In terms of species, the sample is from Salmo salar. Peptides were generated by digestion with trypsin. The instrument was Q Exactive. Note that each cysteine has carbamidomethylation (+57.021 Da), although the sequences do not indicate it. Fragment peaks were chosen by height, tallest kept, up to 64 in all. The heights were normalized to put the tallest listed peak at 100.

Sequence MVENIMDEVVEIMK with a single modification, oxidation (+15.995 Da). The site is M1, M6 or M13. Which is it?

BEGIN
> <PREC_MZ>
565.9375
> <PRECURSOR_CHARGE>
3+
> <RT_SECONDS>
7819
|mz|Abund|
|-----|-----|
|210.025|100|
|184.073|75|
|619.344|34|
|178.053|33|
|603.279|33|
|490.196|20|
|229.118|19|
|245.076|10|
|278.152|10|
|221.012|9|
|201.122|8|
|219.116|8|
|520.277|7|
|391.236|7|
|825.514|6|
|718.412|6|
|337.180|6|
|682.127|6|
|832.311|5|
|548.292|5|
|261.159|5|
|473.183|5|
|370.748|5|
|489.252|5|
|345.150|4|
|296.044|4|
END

The ion evidence from b4 at 490.196 and b5 at 603.279 matches a modified M1 and not a modification on M6. Judged by b4 at 490.196, b5 at 603.279 and y5 at 619.344, the fit is to M1 and not to M13. The peptide is M(ox)VENIMDEVVEIMK, with the modification on M1.

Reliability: 0.98
Fragment assignments: y2 at 278.152, y3 at 391.236, y4 at 520.277, y5 at 619.344, y6 at 718.412, b4 at 490.196, b5 at 603.279, b7-NH3 at 832.311, a2 at 219.116